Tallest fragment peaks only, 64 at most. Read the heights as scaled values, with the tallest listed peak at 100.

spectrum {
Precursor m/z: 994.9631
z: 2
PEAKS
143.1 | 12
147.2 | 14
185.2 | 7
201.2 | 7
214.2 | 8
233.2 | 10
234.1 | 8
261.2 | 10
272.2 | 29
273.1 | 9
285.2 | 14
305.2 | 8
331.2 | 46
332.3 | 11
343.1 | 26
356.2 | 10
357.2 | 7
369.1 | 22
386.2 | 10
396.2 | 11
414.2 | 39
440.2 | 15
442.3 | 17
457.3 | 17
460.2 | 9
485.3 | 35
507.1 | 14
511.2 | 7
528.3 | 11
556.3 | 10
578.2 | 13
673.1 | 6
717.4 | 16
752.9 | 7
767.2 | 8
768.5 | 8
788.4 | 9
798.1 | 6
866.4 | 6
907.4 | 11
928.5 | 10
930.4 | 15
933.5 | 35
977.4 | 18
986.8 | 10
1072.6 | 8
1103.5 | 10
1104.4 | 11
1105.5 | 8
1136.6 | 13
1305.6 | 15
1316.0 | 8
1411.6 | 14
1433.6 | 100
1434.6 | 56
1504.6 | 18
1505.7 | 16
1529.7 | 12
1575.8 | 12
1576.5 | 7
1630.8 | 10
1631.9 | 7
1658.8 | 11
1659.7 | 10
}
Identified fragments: 147.2 (y1 +K) | 331.2 (y3 +PS) | 460.2 (y4 +E) | 907.4 (y9) | 1136.6 (y12 +SAA) | 1433.6 (y15 +PAE) | 717.4 (y15^2) | 1504.6 (y16 +A) | 752.9 (y16^2) | 1575.8 (y17 +A) | 788.4 (y17^2) | 143.1 (b2 +AA) | 272.2 (b3 +E) | 343.1 (b4 +A) | 414.2 (b5 +A) | 485.3 (b6 +A) | 556.3 (b7 +A) | 1529.7 (b18) | 1658.8 (b19 +E) | 442.3 (y4-H2O) | 396.2 (b5-H2O) | 386.2 (a5) | 457.3 (a6) | 528.3 (a7) | 1434.6 (y15 13C) | 1505.7 (y16 13C) | 1659.7 (b19 13C)
What it could be:
* AAEAAAAPAESAAPAAGEEPSK and a sodium ion in place of a proton (+21.982 Da), position not fixed by the fragments: 0.90
Protein: Brain acid soluble protein 1 (BASP1, P80723)

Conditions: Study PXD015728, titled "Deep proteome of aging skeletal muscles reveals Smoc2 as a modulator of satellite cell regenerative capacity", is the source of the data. Sample organism: Homo sapiens. Protease: trypsin. Analysis was carried out on Orbitrap Fusion Lumos. MS2 resolution: low (0.5 m/z tolerance).